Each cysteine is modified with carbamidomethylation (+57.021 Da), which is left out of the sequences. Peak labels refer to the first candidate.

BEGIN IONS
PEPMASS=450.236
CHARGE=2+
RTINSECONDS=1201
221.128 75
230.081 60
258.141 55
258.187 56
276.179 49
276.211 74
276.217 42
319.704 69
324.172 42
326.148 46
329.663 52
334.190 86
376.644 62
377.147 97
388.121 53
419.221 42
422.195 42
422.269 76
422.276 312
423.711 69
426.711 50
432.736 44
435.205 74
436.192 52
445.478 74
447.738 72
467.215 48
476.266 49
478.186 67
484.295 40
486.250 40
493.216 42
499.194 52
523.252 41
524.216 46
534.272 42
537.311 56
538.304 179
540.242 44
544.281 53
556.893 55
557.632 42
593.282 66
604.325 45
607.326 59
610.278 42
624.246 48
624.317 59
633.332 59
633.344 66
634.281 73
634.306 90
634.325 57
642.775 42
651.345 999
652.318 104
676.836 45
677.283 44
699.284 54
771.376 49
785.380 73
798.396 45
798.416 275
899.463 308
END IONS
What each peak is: y3 +FKK = 422.276, y4 +D = 537.311, y5 +N = 651.345, y6 +F = 798.416, b4 = 478.186, y5-H2O = 633.332, y5-NH3 = 634.325, a2 = 221.128, parent = 899.463, internal FND = 377.147, internal FNDF = 524.216
Peptide: TFNDFKK
P(correct): 99%
Formula: C42H62N10O12
Intensity explained: 43%
Precursor neutral mass: 898.457 Da

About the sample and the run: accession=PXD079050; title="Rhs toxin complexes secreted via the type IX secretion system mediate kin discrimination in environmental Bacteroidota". Origin (species): Chryseobacterium nematophagum. Conditions of this sample: material: culture supernatant (secreted proteins); time: overnight culture; extract: TCA precipitation. Protein cleavage by trypsin. The experiment used timsTOF HT as its mass spectrometer.